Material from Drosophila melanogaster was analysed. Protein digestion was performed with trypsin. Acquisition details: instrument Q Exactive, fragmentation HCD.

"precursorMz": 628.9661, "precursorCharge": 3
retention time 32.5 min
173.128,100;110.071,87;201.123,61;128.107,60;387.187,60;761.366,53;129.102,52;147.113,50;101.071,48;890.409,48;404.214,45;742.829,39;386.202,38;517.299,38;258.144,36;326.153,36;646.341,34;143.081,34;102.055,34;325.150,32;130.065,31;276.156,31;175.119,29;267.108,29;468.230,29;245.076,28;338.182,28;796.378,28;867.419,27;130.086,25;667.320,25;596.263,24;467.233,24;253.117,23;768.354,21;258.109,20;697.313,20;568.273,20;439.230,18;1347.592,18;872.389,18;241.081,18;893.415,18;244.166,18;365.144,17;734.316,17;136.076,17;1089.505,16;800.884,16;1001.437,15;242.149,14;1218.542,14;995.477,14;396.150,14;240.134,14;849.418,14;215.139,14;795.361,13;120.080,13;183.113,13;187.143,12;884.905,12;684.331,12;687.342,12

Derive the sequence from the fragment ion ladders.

The 3+ precursor ion, m/z 628.9661, has neutral mass 1883.876 Da.

y series, read from the C-terminus, beginning at water plus a proton (19.018):
y1 147.113: +128.095 = K
y2 276.156: +129.043 = E
y3 404.214: +128.058 = Q
y4 517.299: +113.085 = L/I
y5 646.341: +129.042 = E
y6 761.366: +115.025 = D
y7 890.409: +129.043 = E
y9 1089.505: +199.096 = a gap consistent with A + Q
y10 1218.542: +129.037 = E
y11 1347.592: +129.050 = E
From the final y ion to the full peptide (MH+): 537.29 = an unassigned stretch

b series from the N-terminal end, starting value H+ (1.007):
b2 201.123: +200.116 = a gap consistent with L/I + S, or T + V
b(n) 796.378: +595.255 = an unassigned stretch
b(n) 867.419: +71.041 = A
b(n) 995.477: +128.058 = Q

The complement of y 1347.592 lies 337.18 from b 201.123: an unassigned stretch

Putting the steps together: [200.116 Da][337.18 Da]EEAQEDELQEK. This is not a full sequence. L is written for L/I.

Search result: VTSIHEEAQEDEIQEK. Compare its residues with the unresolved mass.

200.116 = VT (calculated 200.116)
337.18 = SIH (calculated 337.175)
The peptide's calculated mass is 1883.875 Da.

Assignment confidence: confident
Assigned peaks:
  147.11 y1
  276.16 y2
  404.21 y3
  517.30 y4
  646.34 y5
  761.37 y6
  890.41 y7
  1089.51 y9
  1218.54 y10
  1347.59 y11
  742.83 y12 2+
  893.42 y15 2+
  201.12 b2
  796.38 b7
  867.42 b8
  995.48 b9
  129.10 y1-H2O
  130.09 y1-NH3
  258.14 y2-H2O
  386.20 y3-H2O
  387.19 y3-NH3
  1001.44 y8-NH3
  734.32 y12-NH3 2+
  884.91 y15-NH3 2+
  183.11 b2-H2O
  173.13 a2
  242.15 internal IQ
  245.08 internal ED
  258.11 internal QE
  267.11 internal HE
  338.18 internal SIH
  396.15 internal HEE
  439.23 internal TSIH
  101.07 immonium Q
  102.06 immonium E
  110.07 immonium H